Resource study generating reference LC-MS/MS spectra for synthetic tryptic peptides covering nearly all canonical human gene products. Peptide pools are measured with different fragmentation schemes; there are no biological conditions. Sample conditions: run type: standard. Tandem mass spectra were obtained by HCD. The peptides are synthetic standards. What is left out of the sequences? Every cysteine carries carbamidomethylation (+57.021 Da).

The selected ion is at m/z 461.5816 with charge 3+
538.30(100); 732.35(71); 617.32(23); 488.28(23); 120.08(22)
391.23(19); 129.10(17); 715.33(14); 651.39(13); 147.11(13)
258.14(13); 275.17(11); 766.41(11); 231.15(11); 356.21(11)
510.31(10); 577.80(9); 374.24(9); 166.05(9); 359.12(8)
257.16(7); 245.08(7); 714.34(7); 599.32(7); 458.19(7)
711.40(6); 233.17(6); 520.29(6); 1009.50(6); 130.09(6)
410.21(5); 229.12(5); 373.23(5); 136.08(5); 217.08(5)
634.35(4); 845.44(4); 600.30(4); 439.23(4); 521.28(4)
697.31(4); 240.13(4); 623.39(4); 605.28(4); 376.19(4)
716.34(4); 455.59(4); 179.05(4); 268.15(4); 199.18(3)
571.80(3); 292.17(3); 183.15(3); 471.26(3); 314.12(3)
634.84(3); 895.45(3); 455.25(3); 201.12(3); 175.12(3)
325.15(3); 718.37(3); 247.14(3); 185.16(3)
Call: KYVFIDENVQK 0.99
PTMs: none; Calculated mass: 1381.7242 Da; Precursor error: -0.9 ppm; Matched intensity: 80%; Observed mass: 1381.723 Da; Order not fixed by the main ion series: K1-Y2
Ions assigned: {"imm F": 120.08, "y1-H2O": 129.10, "y1-NH3": 130.09, "imm Y": 136.08, "y1": 147.11, "int ID-CO": 201.12, "int DE-CO": 217.08, "int ID": 229.12, "int DE": 245.08, "int VF": 247.14, "y2-H2O": 257.16, "y2-NH3": 258.14, "y2": 275.17, "b2": 292.17, "int DEN": 359.12, "b3-H2O": 373.23, "y3": 374.24, "int FID": 376.19, "b3": 391.23, "int YVF": 410.21, "int DENV": 458.19, "y4-NH3": 471.26, "y4": 488.28, "a4": 510.31, "b4-H2O": 520.29, "b4": 538.30, "y5-H2O": 599.32, "y5-NH3": 600.30, "y5": 617.32, "a5": 623.39, "b5": 651.39, "y6-H2O": 714.34, "y6-NH3": 715.33, "y6": 732.35, "b6": 766.41, "y7": 845.44, "b7": 895.45, "b8": 1009.50}